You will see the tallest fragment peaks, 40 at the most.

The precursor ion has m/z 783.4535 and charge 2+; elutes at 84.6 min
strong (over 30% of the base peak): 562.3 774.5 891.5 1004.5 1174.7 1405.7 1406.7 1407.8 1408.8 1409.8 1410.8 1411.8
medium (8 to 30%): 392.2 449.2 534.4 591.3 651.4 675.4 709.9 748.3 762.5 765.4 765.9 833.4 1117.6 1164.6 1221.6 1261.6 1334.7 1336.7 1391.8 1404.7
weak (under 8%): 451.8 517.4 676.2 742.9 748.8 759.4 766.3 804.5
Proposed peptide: [+304.2071]-SGIISASMLGLGR
Confidence: confident, 99%
Other possibilities: n/a
Modified residues: a TMTpro tag on the N-terminus
Intensity explained: 39%
Bonds covered: 10 of 12
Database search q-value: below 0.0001
Order not shown by the fragments: S7-L9
Peak labels:
ion	m/z
b1	392.2
b2	449.2
a3	534.4
b3	562.3
b4	675.4
b5	762.5
precursor-H2O^2+	774.5
y8	804.5
b6	833.4
y9	891.5
y10	1004.5
y11	1117.6
b9	1164.6
y12	1174.7
b10	1221.6
b11	1334.7
b12	1391.8

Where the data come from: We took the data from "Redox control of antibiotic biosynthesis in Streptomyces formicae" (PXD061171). Sample organism: Streptomyces formicae. The sample: material: whole-cell biomass; medium: SFM agar; time: 5 days growth. Enzyme: trypsin. For these measurements the instrument was Orbitrap Eclipse and fragmentation was done by CID. The fragment scans are low resolution (about ±0.5 m/z).